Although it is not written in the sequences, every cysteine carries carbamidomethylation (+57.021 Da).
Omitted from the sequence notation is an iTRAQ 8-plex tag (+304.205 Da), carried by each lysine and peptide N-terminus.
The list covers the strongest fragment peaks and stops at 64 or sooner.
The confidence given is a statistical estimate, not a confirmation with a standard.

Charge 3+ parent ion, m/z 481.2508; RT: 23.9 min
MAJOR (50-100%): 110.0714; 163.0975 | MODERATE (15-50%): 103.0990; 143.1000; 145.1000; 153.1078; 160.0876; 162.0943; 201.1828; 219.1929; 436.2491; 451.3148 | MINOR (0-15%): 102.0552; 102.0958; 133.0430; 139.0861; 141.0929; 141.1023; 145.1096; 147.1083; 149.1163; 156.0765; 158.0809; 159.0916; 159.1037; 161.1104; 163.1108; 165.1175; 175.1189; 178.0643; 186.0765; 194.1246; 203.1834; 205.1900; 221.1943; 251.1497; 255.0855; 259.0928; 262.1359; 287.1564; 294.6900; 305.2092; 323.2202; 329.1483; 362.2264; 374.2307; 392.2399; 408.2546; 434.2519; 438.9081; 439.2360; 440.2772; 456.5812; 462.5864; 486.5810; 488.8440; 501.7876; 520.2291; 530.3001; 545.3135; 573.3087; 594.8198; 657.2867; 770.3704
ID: MHVLHCQGR
ID confidence: 45%
Observed mass: 1440.731 Da
Fragment ions: 110.07 imm. H; 133.04 imm. C(cam); 175.12 y1; 287.16 b2++; 305.21 tag ion; 329.15 y5++; 408.25 a1; 436.25 b1; 520.23 y4; 545.31 a2; 573.31 b2; 657.29 y5; 770.37 y6

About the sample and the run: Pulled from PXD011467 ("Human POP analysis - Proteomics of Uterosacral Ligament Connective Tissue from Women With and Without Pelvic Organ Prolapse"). The analysed material came from Homo sapiens. Sample conditions: material: uterosacral ligament connective tissue. Enzyme used for proteolysis: trypsin. Mass spectrometer used: Q Exactive.